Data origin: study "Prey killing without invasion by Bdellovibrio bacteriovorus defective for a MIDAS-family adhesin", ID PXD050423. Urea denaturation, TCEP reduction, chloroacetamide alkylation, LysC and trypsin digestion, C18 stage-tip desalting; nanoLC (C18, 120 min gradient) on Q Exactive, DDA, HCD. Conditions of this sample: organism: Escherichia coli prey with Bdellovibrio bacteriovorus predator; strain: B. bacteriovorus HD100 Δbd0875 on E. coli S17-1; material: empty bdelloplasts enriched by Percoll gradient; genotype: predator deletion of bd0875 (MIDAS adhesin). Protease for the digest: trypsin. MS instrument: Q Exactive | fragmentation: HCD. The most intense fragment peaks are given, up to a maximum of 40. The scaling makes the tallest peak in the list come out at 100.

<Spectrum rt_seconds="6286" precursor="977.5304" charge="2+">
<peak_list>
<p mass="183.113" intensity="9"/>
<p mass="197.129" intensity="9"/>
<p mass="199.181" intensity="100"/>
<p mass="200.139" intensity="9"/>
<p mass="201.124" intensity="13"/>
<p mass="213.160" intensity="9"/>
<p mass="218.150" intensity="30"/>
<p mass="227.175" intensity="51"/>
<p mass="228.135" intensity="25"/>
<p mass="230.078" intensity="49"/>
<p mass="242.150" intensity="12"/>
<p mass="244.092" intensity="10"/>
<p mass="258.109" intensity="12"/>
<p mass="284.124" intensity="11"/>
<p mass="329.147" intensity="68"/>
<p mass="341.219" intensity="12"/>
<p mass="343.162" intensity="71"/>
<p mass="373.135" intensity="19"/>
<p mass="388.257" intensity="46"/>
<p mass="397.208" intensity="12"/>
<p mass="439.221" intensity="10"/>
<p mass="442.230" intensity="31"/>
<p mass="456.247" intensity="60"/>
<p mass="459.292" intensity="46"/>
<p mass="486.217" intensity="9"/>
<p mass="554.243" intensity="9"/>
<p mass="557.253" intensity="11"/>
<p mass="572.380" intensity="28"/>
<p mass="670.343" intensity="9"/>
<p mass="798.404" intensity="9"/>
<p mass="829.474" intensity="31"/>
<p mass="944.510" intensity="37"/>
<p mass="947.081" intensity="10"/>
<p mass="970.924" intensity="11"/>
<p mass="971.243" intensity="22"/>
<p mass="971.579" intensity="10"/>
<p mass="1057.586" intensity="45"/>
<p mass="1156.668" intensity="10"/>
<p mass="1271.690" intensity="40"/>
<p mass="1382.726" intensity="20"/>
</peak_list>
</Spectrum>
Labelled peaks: 199.181 [a2+], 200.139 [y2-H2O+], 201.124 [y2-NH3+], 213.160 [internal-VL], 218.150 [y2+], 227.175 [b2+], 228.135 [internal-IN], 230.078 [internal-ND], 242.150 [internal-QL], 244.092 [internal-QD], 258.109 [internal-EQ], 329.147 [internal-NDV], 341.219 [b3+], 343.162 [internal-IND], 373.135 [internal-DEQ], 388.257 [y4+], 439.221 [b4-NH3+], 442.230 [internal-INDV], 456.247 [b4+], 459.292 [y5+], 572.380 [y6+], 798.404 [b7+], 829.474 [y8+], 944.510 [y9+], 1057.586 [y10+], 1156.668 [y11+], 1271.690 [y12+], 1382.726 [y13-NH3+]
Candidate peptides:
- LINDVQDVLDEQLAGLAK [99%]
PTMs: none
Chemical formula: C85H144N22O30
Precursor error: +2.2 ppm
Bonds covered: 12 of 17
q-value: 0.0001